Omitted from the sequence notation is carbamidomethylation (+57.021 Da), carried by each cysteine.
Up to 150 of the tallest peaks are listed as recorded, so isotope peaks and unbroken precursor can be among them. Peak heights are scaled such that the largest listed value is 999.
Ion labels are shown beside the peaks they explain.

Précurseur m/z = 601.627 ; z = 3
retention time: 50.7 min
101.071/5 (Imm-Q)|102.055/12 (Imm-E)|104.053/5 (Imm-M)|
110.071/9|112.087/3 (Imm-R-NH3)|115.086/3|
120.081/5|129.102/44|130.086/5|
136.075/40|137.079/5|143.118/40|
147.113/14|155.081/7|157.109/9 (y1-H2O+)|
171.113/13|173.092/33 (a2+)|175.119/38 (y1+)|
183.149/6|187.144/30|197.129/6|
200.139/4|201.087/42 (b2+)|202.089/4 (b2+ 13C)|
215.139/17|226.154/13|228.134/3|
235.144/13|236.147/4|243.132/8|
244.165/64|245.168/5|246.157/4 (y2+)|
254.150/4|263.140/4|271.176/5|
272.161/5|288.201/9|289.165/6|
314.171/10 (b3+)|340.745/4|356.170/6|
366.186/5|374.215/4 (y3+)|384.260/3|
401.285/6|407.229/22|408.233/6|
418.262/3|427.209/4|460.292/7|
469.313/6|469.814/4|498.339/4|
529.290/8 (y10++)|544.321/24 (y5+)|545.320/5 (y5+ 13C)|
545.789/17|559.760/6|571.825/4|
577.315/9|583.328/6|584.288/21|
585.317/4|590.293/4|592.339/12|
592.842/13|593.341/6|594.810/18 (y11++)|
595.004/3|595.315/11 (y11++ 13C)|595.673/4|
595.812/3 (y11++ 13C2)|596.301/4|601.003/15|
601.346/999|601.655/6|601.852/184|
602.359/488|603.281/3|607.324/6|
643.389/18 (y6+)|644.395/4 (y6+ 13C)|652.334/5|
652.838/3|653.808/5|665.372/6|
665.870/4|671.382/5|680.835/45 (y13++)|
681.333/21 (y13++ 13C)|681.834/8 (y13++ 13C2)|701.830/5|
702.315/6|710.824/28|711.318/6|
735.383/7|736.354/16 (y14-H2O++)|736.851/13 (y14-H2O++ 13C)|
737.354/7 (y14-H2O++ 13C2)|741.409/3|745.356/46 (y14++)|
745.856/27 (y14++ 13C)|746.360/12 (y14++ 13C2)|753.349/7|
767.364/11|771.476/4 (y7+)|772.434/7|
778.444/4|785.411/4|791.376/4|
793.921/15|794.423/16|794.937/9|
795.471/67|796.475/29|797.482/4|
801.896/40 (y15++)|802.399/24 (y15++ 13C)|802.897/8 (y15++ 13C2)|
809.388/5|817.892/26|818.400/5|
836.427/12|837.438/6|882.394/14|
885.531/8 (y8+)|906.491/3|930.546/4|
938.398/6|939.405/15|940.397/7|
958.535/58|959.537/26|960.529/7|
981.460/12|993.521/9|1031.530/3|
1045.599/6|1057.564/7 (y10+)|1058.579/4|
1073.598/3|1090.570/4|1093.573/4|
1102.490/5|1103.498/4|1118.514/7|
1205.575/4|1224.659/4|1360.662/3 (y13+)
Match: AEIEGDMGDNKVGLQAR (prob. 0.99)
Modified residues: none
Elemental formula: C73H123N23O28S
Theoretical neutral mass: 1801.8629 Da
Share of listed intensity explained: 16%
Backbone bonds with an ion: 12 of 16
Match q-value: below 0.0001
Likely co-fragmented peptide: GITINTSHVEYETANR [z=3] - 171.113 -> b2+, 272.161 -> b3+, 753.349 -> y6+, 882.394 -> y7+, 981.460 -> y8+, 1118.514 -> y9+

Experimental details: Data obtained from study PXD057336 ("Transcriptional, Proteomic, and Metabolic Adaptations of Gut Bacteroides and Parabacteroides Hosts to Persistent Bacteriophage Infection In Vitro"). Enzyme: trypsin. Fragmentation: HCD; instrument: Orbitrap Exploris 480.